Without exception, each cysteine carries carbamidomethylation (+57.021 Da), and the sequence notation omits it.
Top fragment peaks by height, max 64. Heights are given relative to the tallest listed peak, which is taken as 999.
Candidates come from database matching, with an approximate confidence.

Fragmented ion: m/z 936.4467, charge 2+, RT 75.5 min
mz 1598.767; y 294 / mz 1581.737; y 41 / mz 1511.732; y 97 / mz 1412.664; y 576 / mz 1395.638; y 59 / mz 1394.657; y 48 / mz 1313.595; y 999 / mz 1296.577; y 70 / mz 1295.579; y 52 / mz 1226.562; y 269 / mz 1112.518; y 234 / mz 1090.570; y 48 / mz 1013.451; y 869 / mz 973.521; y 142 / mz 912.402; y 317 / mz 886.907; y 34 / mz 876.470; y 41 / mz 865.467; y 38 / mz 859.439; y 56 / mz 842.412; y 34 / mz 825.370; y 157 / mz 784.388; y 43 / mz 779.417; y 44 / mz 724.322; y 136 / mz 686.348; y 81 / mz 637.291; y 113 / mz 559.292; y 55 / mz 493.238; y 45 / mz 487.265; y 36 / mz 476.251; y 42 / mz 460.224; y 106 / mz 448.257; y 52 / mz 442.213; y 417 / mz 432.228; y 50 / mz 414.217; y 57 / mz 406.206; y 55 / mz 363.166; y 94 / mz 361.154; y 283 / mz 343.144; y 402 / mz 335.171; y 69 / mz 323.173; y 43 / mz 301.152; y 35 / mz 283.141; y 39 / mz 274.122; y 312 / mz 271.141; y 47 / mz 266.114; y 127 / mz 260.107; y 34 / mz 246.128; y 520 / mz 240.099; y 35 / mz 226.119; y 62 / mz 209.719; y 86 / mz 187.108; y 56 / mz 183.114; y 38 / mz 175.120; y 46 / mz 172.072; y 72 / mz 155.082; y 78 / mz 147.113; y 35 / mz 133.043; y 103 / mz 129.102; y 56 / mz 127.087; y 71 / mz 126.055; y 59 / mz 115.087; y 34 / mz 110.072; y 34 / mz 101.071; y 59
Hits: {"CISVVSNVTSTSGSSGSSR": 0.99}
PTMs: only the fixed ones
Molecular formula: C72H126N24O32S
Precursor error: +5.2 ppm
Cleavages seen: 14 of 18
Observed mass: 1870.879 Da
Order not shown by the fragments: C1-I2, G13-S14, G16-S18
Annotated peaks: a1 133.043, y1 175.120, SV internal 187.108, a2 246.128, b2 274.122, VSN-H2O internal 283.141, VSN internal 301.152, b3-H2O 343.144, b3 361.154, y4 406.206, a4 432.228, b4-H2O 442.213, b4 460.224, y5 493.238, b5 559.292, y7 637.291, y8 724.322, y9 825.370, b8-NH3 842.412, b8 859.439, y10 912.402, y11 1013.451, y12 1112.518, y13 1226.562, y14-H2O 1295.579, y14-NH3 1296.577, y14 1313.595, y15-H2O 1394.657, y15-NH3 1395.638, y15 1412.664, y16 1511.732, y17-NH3 1581.737, y17 1598.767

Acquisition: Taxon: Homo sapiens. Conditions of this sample: material: stimulated saliva; extract: LysC and trypsin digest; method: nano-LC C18 reversed phase, Q Exactive HF, top12 DDA HCD. The experiment used HCD for fragmentation.